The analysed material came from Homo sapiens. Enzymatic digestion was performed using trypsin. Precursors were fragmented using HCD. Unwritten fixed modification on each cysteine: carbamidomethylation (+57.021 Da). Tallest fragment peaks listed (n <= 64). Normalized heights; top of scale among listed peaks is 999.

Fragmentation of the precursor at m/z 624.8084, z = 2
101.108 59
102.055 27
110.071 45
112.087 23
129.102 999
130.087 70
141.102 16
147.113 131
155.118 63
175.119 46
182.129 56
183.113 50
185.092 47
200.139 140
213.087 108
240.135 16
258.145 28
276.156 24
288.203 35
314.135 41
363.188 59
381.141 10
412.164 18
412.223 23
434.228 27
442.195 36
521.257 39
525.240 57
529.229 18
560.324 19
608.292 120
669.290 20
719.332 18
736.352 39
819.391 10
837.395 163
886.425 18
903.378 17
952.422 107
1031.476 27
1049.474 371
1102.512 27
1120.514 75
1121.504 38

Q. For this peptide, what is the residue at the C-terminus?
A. That is lysine (K).

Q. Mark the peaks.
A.
- y1, 147.113
- y2, 276.156
- y3, 363.188
- y4, 434.228
- y5, 521.257
- y6, 608.292
- y7, 736.352
- y8, 837.395
- y9, 952.422
- y10, 1049.474
- y10++, 525.240
- y11, 1120.514
- b2, 200.139
- b4, 412.223
- b9, 886.425
- b11, 1102.512
- y1-H2O, 129.102
- y1-NH3, 130.087
- y2-H2O, 258.145
- y7-NH3, 719.332
- y8-H2O, 819.391
- y10-H2O, 1031.476
- b2-H2O, 182.129
- b2-NH3, 183.113
- a1, 101.108
- internal PD-CO, 185.092
- internal PD, 213.087
- internal PDT, 314.135
- internal PDTQ, 442.195
- internal PDTQS, 529.229
- imm. E, 102.055

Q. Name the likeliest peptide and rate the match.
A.
1. KAPDTQSSASEK: high, 99%

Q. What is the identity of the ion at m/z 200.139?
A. The peak at m/z 200.139 comes from b2, that is, the first 2 residues (KA), charge 1+.

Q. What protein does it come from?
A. rRNA-processing protein UTP23 homolog (UTP23, Q9BRU9), residues 213 to 224.

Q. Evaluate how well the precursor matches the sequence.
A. Compared with the calculated m/z (624.8070), the error amounts to +2.3 ppm.